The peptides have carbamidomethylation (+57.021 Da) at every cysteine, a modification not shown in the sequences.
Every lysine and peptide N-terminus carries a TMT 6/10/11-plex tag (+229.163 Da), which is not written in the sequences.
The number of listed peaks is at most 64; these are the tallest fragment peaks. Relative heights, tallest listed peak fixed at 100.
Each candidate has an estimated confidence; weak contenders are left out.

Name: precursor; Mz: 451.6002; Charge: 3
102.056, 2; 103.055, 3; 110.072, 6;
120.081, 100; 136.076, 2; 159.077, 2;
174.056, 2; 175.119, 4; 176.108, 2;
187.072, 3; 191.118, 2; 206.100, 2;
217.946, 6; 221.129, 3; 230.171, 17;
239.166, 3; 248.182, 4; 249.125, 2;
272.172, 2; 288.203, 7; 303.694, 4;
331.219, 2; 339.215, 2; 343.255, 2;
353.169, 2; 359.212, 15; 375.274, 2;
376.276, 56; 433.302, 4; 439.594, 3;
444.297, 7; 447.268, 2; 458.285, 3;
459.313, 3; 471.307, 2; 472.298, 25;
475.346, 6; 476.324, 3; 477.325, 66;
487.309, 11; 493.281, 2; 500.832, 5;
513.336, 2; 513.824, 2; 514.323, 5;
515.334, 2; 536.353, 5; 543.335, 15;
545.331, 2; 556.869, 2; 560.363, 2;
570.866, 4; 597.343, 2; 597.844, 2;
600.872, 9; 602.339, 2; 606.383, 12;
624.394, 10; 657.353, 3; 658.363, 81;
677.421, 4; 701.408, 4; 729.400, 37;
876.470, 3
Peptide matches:
1. EIADAFTK: 99%
Precursor mass error: +2.6 ppm; Matched intensity: 77%; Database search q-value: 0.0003
Ion assignments:
102.056, 2 imm. E; 103.055, 3 none; 110.072, 6 none;
120.081, 100 imm. F; 136.076, 2 none; 159.077, 2 int. AD-CO;
174.056, 2 none; 175.119, 4 none; 176.108, 2 none;
187.072, 3 int. AD; 191.118, 2 none; 206.100, 2 none;
217.946, 6 none; 221.129, 3 int. FT-CO; 230.171, 17 tag ion;
239.166, 3 y2(2+); 248.182, 4 none; 249.125, 2 int. FT;
272.172, 2 none; 288.203, 7 none; 303.694, 4 y3-H2O(2+);
331.219, 2 a1; 339.215, 2 y4-H2O(2+); 343.255, 2 none;
353.169, 2 none; 359.212, 15 b1; 375.274, 2 none;
376.276, 56 y1; 433.302, 4 none; 439.594, 3 none;
444.297, 7 none; 447.268, 2 none; 458.285, 3 none;
459.313, 3 y2-H2O; 471.307, 2 none; 472.298, 25 b2;
475.346, 6 none; 476.324, 3 none; 477.325, 66 y2;
487.309, 11 none; 493.281, 2 none; 500.832, 5 none;
513.336, 2 none; 513.824, 2 none; 514.323, 5 none;
515.334, 2 none; 536.353, 5 none; 543.335, 15 b3;
545.331, 2 none; 556.869, 2 none; 560.363, 2 none;
570.866, 4 none; 597.343, 2 none; 597.844, 2 none;
600.872, 9 none; 602.339, 2 none; 606.383, 12 y3-H2O;
624.394, 10 y3; 657.353, 3 none; 658.363, 81 b4;
677.421, 4 y4-H2O; 701.408, 4 a5; 729.400, 37 b5;
876.470, 3 b6

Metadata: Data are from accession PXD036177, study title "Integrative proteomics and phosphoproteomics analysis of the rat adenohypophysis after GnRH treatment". The sample originates from Rattus norvegicus. Recorded for this sample: material: adenohypophysis; multiplexed conditions: negative control and GnRH (gonadorelin) treated. The digesting enzyme was trypsin. Instrument and fragmentation method: Q Exactive HF, HCD.